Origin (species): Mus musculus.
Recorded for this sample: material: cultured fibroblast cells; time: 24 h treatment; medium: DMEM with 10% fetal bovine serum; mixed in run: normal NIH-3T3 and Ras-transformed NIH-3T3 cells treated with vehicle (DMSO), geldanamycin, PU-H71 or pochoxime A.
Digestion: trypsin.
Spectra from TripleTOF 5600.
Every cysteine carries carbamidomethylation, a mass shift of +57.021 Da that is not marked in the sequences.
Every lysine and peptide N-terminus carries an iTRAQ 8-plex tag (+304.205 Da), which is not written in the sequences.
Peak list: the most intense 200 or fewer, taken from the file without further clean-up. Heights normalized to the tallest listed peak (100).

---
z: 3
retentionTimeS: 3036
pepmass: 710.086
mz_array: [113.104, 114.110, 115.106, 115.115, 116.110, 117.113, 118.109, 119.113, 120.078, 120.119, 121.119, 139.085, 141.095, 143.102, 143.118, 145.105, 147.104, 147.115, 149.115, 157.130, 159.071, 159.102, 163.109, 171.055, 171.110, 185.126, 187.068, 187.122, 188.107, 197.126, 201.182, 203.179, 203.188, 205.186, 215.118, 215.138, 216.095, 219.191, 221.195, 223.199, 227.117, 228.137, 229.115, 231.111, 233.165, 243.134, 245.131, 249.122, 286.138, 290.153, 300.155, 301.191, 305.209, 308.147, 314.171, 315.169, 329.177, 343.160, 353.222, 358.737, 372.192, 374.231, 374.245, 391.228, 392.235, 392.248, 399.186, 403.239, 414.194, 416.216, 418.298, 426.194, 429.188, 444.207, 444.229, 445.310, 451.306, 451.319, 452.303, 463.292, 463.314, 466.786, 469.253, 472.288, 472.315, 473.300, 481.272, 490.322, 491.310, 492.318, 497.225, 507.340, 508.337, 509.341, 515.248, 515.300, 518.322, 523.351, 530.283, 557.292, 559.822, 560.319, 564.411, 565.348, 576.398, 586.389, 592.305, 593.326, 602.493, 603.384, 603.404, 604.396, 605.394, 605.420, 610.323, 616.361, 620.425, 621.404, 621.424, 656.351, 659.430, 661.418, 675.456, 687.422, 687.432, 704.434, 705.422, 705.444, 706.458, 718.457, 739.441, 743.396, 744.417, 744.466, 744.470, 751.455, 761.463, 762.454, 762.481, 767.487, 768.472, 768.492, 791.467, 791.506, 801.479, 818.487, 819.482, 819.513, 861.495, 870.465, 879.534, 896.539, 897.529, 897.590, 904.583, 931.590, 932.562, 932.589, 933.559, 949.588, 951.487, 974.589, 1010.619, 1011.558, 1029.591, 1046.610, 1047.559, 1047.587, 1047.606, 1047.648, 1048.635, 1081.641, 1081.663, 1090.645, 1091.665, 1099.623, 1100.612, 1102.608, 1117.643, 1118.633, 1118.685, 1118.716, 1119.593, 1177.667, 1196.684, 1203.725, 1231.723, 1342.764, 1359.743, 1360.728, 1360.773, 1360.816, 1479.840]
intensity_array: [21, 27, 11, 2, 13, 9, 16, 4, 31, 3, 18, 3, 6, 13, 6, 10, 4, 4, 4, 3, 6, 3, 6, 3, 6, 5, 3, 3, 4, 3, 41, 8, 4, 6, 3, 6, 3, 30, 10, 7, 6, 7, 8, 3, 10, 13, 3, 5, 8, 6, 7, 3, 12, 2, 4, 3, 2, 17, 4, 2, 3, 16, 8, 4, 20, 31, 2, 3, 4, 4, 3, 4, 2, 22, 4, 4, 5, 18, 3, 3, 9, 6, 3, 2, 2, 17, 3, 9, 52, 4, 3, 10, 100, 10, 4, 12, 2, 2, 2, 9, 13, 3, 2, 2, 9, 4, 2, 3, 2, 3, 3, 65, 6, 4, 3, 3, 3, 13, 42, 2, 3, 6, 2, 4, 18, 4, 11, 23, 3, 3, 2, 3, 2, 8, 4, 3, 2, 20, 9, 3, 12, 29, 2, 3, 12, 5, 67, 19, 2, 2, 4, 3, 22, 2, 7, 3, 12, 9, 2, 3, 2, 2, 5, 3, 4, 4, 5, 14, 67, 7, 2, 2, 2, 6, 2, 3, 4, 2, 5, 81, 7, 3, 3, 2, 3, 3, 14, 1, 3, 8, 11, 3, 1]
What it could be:
1. SVLTGGLDALEFIGK (0.99)
Formula: C83[13C]14H162N22[15N]2O28 | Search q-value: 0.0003 | From protein: Protein Noxp20 (Fam114a1, Q9D281) | Taxon: Mus musculus | Residues whose order the peaks leave open: none
Peak identities:
113.10 → reporter
114.11 → reporter
115.11 → reporter
115.12 → reporter
116.11 → reporter
117.11 → reporter
118.11 → reporter
119.11 → reporter
120.12 → reporter
121.12 → reporter
197.13 → internal LT-H2O
215.14 → internal LT
243.13 → internal LE
286.14 → internal GLD
300.16 → internal LDA
314.17 → internal ALE
343.16 → internal GGLD
392.25 → b1
451.32 → y1
463.31 → a2
473.30 → b2-H2O
491.31 → b2
492.32 → b2 isotope
508.34 → y2
509.34 → y2 isotope
576.40 → a3
586.39 → b3-H2O
604.40 → b3
605.39 → b3 isotope
621.42 → y3
687.43 → b4-H2O
705.44 → b4
744.47 → b5-H2O
751.46 → y4-NH3
762.45 → b5
768.49 → y4
801.48 → b6-H2O
819.48 → b6
879.53 → y5-H2O
897.53 → y5
932.56 → b7
933.56 → b7 isotope
1010.62 → y6
1029.59 → b8-H2O
1047.61 → b8
1081.66 → y7
1090.65 → a9
1100.61 → b9-H2O
1118.63 → b9
1196.68 → y8
1203.73 → a10
1231.72 → b10
1342.76 → b11-H2O
1360.77 → b11